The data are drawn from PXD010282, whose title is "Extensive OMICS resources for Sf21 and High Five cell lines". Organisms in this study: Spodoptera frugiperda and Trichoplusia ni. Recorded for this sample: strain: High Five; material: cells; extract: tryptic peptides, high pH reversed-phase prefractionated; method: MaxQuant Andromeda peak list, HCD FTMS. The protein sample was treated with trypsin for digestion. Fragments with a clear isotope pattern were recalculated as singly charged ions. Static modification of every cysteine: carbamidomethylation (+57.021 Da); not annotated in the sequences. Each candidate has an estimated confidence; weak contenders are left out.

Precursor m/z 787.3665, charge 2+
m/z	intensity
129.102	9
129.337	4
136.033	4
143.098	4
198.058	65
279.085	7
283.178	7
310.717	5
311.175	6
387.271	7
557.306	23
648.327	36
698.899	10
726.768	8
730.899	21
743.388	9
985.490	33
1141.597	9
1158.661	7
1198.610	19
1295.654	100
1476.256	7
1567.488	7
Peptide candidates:
#1 MM(ox)PGGVNQWGAQGPK (confidence 60%)
#2 M(ox)MPGGVNQWGAQGPK (confidence 30%)
Localization is not certain.
Annotation (best match): 129.102 is y1-H2O, 279.085 is b2, 283.178 is y3-H2O, 311.175 is int(PGGV), 557.306 is y6, 648.327 is y13 2+, 743.388 is y7, 985.490 is y9, 1198.610 is y12, 1295.654 is y13